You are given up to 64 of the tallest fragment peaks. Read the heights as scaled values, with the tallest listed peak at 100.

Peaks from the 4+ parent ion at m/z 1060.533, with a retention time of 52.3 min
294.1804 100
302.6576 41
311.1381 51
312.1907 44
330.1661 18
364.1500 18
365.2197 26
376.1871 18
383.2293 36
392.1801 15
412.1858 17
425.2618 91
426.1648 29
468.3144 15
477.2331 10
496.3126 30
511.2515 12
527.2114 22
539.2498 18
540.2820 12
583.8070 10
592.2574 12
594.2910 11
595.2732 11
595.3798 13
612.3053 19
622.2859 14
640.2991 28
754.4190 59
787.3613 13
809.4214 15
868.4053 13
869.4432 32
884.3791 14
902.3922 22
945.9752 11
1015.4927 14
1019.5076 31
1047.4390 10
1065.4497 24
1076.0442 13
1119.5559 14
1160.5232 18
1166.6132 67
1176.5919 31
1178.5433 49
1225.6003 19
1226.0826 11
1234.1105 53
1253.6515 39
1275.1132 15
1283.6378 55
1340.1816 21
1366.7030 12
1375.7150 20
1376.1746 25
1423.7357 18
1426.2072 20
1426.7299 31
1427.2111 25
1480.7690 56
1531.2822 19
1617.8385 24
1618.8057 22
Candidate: YFTDLFDYLPLTALVDNSIFC(+57.02)LHGGLSPSIDTLDHIR [0.99]
Modifications: carbamidomethylation on C21; Intensity explained: 84%; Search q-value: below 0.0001; Protein: Serine/threonine-protein phosphatase (EmuJ_001106500, A0A068YEU6); Location: 147-183; Measured neutral mass: 4238.103 Da
Fragment ions: 425.2618 y3, 540.2820 y4, 754.4190 y6, 869.4432 y7, 1166.6132 y10, 583.8070 y10^2, 1253.6515 y11, 1423.7357 y13, 1480.7690 y14, 1617.8385 y15, 809.4214 y15^2, 945.9752 y17^2, 1019.5076 y18^2, 1076.0442 y19^2, 1119.5559 y20^2, 1176.5919 y21^2, 1234.1105 y22^2, 1283.6378 y23^2, 1340.1816 y24^2, 1375.7150 y25^2, 1426.2072 y26^2, 1531.2822 y28^2, 311.1381 b2, 412.1858 b3, 527.2114 b4, 640.2991 b5, 787.3613 b6, 902.3922 b7, 1065.4497 b8, 1178.5433 b9, 1225.6003 y22-NH3^2, 1275.1132 y23-NH3^2, 1366.7030 y25-H2O^2, 622.2859 b5-H2O, 884.3791 b7-H2O, 1047.4390 b8-H2O, 1160.5232 b9-H2O, 612.3053 a5, 294.1804 internal-PLT-H2O, 312.1907 internal-PLT, 330.1661 internal-TDL, 364.1500 internal-FTD, 376.1871 internal-DLF, 383.2293 internal-PLTA, 392.1801 internal-DYL, 426.1648 internal-FDY, 477.2331 internal-FTDL, 496.3126 internal-PLTAL, 539.2498 internal-LFDY, 595.3798 internal-PLTALV

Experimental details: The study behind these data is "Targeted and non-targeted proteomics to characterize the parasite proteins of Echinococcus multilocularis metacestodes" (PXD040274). The origin of the sample is Echinococcus multilocularis. Recorded for this sample: material: metacestode vesicle tissue; method: nanoLC C18, Q Exactive, data-dependent label-free. The sample was digested using trypsin. The data were collected using HCD fragmentation.